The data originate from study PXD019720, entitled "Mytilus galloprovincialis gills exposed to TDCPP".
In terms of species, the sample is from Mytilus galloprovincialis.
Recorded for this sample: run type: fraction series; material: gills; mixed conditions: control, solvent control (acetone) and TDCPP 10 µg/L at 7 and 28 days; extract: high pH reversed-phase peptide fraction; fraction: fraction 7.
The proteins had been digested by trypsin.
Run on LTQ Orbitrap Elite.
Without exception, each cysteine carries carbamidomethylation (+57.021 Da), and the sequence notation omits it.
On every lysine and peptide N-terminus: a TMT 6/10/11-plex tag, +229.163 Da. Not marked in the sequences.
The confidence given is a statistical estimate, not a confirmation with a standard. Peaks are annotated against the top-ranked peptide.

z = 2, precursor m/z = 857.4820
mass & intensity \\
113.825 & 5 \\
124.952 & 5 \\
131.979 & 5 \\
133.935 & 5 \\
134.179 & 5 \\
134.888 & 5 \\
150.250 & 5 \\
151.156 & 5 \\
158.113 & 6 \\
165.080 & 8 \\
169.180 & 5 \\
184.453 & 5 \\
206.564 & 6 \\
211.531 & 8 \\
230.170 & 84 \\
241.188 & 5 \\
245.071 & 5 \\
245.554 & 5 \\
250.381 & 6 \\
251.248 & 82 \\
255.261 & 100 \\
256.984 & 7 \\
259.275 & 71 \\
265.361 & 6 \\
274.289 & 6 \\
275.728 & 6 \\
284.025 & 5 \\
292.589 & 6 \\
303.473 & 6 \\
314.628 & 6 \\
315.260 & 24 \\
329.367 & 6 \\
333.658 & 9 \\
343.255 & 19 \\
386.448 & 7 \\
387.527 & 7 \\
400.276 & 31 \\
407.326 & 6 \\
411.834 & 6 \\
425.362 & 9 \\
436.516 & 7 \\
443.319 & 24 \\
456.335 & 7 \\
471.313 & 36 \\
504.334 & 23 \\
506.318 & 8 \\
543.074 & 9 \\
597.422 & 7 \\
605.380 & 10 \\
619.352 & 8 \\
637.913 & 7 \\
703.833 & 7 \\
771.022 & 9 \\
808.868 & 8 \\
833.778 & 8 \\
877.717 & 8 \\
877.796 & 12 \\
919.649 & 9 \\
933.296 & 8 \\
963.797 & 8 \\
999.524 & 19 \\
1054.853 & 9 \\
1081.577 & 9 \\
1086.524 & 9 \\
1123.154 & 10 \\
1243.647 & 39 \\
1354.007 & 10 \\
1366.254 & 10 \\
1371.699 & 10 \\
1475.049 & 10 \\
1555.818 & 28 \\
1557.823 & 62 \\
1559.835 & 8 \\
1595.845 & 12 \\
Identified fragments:
504.334	y(3)
605.380	y(4)
999.524	y(8)
1243.647	y(10)
1371.699	y(12)
343.255	b(1)
400.276	b(2)
471.313	b(3)
315.260	a(1)
443.319	a(3)
230.170	intact tag
Likeliest peptide: IGAPFSGSYTGAK (0.99)
Chemical formula: C73[13C]8H126N16[15N]2O22 | Precursor mass error: -0.5 ppm | Protein: Dehydrogenase/reductase SDR family member 7 (MGAL_10B091512, A0A8B6GR12) | Precursor neutral mass: 1712.949 Da | Residues the ladder does not order: P4-F5, S6-Y9, G11-K13